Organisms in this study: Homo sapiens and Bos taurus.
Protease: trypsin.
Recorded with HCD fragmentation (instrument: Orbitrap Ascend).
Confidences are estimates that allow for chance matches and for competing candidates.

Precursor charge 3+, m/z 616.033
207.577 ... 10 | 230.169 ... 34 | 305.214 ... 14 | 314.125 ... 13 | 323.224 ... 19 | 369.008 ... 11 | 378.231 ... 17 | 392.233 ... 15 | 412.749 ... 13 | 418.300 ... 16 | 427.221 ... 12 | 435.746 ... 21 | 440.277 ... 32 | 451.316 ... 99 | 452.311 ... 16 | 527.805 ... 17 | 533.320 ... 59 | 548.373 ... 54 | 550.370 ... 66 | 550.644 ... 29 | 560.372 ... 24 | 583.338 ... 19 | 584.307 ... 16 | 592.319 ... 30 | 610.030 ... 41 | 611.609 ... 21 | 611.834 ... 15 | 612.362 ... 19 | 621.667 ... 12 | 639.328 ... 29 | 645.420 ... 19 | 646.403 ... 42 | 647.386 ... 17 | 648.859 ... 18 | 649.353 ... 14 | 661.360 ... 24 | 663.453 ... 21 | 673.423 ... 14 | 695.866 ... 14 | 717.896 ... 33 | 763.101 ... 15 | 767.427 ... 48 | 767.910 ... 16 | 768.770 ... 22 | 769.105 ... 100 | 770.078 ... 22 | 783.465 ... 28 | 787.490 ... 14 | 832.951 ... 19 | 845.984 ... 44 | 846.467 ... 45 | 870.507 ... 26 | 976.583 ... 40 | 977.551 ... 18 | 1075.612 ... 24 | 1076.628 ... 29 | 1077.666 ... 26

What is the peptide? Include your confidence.
(+304.21)-IDLHSPSEIVK(+304.21), probability 0.99

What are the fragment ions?
451.32 y1, 533.32 b2, 646.40 b3, 610.03 prec-H2O^3, 976.58 y6, 440.28 y5^2, 592.32 b8^2, 783.47 b4, 870.51 b5, 435.75 b5^2, 648.86 b9^2, 527.81 b7^2, 418.30 b1, 392.23 b4^2, 305.21 cleaved tag

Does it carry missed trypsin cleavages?
Missed sites: 0.